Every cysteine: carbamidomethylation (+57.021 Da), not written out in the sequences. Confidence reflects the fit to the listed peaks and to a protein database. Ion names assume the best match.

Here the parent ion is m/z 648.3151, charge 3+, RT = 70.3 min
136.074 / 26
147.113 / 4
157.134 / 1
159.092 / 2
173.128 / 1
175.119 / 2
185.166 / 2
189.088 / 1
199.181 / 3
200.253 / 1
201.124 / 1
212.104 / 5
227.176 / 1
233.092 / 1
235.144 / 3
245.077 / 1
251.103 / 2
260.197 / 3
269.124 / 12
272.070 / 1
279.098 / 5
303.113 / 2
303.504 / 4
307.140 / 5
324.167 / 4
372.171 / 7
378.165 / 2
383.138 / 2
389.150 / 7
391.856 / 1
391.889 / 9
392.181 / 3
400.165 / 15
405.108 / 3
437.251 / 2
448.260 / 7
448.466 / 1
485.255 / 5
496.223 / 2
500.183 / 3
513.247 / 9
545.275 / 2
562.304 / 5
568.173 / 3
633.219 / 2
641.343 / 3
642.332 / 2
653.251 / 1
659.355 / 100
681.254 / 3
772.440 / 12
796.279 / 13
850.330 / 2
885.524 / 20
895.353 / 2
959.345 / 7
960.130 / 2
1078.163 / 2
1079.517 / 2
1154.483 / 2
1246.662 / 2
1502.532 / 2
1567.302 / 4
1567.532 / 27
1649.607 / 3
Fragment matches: 136.074 is immonium Y, 147.113 is y1, 199.181 is internal LI-CO, 212.104 is internal PN, 227.176 is internal LI, 245.077 is internal DE, 251.103 is a2, 260.197 is y2, 269.124 is internal PNG, 279.098 is b2, 303.113 is internal NGM, 378.165 is internal DYV, 389.150 is internal CLD, 392.181 is internal LDY, 400.165 is internal PNGM, 405.108 is internal DEC, 448.260 is y4, 513.247 is internal PNGMI, 545.275 is y5-NH3, 562.304 is y5, 568.173 is b4, 642.332 is y6-NH3, 659.355 is y6, 681.254 is b5, 772.440 is y7, 796.279 is b6, 885.524 is y8, 959.345 is b7
Matches: {"YDECLDYVLIPNGMIK": 0.99}
Mods: only the fixed ones | Theoretical neutral mass: 1941.9216 Da | Matched intensity: 70% | Cleavages seen: 12 of 15 | Residues whose order the peaks leave open: Y1-D2, E3-C4, G13-M14

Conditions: Sample origin: Schistosoma mansoni. Digested with trypsin.